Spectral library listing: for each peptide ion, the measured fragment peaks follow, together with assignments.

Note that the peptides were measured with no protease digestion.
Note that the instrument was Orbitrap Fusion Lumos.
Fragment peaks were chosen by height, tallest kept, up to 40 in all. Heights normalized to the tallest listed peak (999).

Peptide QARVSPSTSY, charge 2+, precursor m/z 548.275
129.1018 181
136.0754 304 imm(Y)
165.0543 139
171.0760 62 ST-H2O internal
182.0806 611 y1
189.0862 85 ST internal
223.1068 117
251.1009 57 y2-H2O
269.1122 656 y2
334.1390 67
427.3018 141
514.3074 51 a5
525.2750 150 b5-NH3
542.3027 398 b5
554.2412 90 y5
698.3936 94 a7
708.3773 314 b7-H2O
709.3707 54
713.3527 52
726.3868 508 b7
773.4005 138
783.4050 162
784.3923 68
791.4107 402
799.4395 369 a8
809.4229 829 b8-H2O
827.4348 999 b8
833.4258 114
850.4467 106
860.4329 131
878.4401 307 y8-H2O
886.4711 222 a9
896.4542 601
898.4317 151
914.4664 614 b9
978.4614 75
995.4865 578
1041.4987 115
1059.5162 242
1077.5260 273
Est. probability: 0.99

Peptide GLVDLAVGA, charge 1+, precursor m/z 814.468
120.0804 52
129.1020 59
136.0755 32
171.1125 39 b2
270.1806 39 b3
300.1545 79 DLA internal
328.1855 39 LVD internal
341.2173 46 LAVG internal
355.2338 34
357.1755 46
385.2068 172 b4
399.2224 215 VDLA internal
410.2387 38
411.2238 36
438.2335 123
442.2647 40
453.2686 34
454.3009 48
456.2441 172
470.2595 233
470.2961 109 a5
480.2797 34 b5-H2O
484.2744 42
498.2907 249 b5
523.3232 32
524.3066 82
537.3010 68
541.3333 257 a6
551.3171 117 b6-H2O
552.3387 32
555.3121 191
569.3276 999 b6
612.3346 34
623.3745 91
626.3491 97 y7-H2O
640.4011 169 a7
650.3848 73 b7-H2O
668.3962 575 b7
725.4182 117 b8
796.4543 81 precursor-H2O
Est. probability: 0.99